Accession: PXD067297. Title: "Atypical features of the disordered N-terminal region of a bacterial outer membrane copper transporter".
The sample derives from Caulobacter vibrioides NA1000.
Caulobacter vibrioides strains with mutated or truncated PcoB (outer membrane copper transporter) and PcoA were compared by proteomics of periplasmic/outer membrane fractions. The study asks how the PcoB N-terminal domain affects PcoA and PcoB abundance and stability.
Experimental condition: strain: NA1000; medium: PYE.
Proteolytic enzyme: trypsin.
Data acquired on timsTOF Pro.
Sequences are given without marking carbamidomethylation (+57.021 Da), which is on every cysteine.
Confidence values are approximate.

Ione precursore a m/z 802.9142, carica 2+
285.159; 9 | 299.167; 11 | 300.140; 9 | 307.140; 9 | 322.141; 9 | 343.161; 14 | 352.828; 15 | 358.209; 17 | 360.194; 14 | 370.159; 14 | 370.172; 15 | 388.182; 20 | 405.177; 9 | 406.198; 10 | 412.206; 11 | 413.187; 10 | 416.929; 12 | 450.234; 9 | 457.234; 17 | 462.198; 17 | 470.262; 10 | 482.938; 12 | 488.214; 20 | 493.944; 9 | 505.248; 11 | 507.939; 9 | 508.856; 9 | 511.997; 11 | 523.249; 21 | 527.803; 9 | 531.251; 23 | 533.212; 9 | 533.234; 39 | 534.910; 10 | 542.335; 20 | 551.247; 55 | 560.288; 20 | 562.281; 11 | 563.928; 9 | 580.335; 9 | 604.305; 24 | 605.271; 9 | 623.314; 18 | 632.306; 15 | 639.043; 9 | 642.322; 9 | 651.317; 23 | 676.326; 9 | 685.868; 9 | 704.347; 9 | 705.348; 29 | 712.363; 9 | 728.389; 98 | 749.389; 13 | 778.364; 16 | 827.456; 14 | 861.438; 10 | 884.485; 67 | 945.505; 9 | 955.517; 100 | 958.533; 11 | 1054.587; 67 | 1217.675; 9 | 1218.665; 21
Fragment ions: {"358.209": "y3 +NPK", "542.335": "y5 +LA", "728.389": "y7 +AD", "827.456": "y8 +V", "884.485": "y9 +G", "955.517": "y10 +A", "1054.587": "y11 +V", "527.803": "y11++", "1217.675": "y12 +Y", "388.182": "b5", "551.247": "b6 +Y", "778.364": "b9 +VAG", "370.172": "b5-H2O", "533.234": "b6-H2O", "632.306": "b7-H2O", "523.249": "a6", "322.141": "internal GTY", "343.161": "internal GVAD"}
Shortlist:
* ATGGTYVAGVADLANPK (high)
Theoretical neutral mass: 1603.8206 Da
Error: -4.2 ppm
Intensity explained: 51%
Backbone bonds with an ion: 8 of 16
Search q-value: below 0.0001
Organism: Caulobacter vibrioides
Order taken from the database: A1-T5, A11-D12, L13-A14, N15-K17